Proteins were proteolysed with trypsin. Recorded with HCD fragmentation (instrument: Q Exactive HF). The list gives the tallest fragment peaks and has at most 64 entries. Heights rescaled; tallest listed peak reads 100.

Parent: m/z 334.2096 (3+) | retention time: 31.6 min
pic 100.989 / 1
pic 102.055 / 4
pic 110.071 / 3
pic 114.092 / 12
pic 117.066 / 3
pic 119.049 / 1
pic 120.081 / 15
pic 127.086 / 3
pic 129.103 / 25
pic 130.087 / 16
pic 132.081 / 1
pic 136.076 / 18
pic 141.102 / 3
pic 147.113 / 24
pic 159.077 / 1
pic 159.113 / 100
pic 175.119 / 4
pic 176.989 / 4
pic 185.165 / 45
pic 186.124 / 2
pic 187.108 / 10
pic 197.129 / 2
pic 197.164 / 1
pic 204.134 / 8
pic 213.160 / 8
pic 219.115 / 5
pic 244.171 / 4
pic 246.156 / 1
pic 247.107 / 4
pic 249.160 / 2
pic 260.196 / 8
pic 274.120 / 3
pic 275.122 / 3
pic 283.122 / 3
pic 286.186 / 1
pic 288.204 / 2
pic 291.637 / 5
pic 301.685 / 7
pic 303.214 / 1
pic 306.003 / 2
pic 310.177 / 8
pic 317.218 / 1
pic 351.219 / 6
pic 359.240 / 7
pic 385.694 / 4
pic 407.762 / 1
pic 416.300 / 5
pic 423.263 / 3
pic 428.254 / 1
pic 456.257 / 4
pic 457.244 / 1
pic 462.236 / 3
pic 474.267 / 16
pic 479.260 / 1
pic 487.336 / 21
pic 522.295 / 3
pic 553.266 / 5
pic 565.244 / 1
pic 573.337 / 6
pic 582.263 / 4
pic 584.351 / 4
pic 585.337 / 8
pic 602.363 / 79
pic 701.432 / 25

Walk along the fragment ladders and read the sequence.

The neutral mass is 999.607 Da for the 3+ precursor at m/z 334.2096.

Take water plus a proton (19.018) as the start and read the y series from the C-terminus:
y1 147.113: +128.095 = K
y2 303.214: +156.101 = R
y3 416.300: +113.086 = L/I
y4 487.336: +71.036 = A
y5 602.363: +115.027 = a mass that would fit D
y6 701.432: +99.069 = V
What remains between the final y ion and the whole peptide (MH+)? 299.18 = possibly L/I + W

From these steps alone: [299.18 Da]V[115.027 Da]ALRK. L is written for L/I.

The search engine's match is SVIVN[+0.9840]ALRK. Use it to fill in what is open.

299.18 = SVI (calculated 299.185)
115.027 = N[+0.9840] (calculated 115.027)
Whole peptide: calculated 999.608 Da, measured 999.607.

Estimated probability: 99%
Matched peaks: {"y(1)-H2O+": 129.10, "y(1)-NH3+": 130.09, "y(1)+": 147.11, "a(2)+": 159.11, "int. VI-CO": 185.17, "b(2)+": 187.11, "int. VI": 213.16, "y(4)++": 244.17, "y(2)-NH3+": 286.19, "y(5)++": 301.69, "y(2)+": 303.21, "y(6)++": 351.22, "y(7)++": 407.76, "y(3)+": 416.30, "int. N[+0.9840]ALR": 456.26, "y(4)+": 487.34, "y(5)-NH3+": 585.34, "y(5)+": 602.36, "y(6)+": 701.43}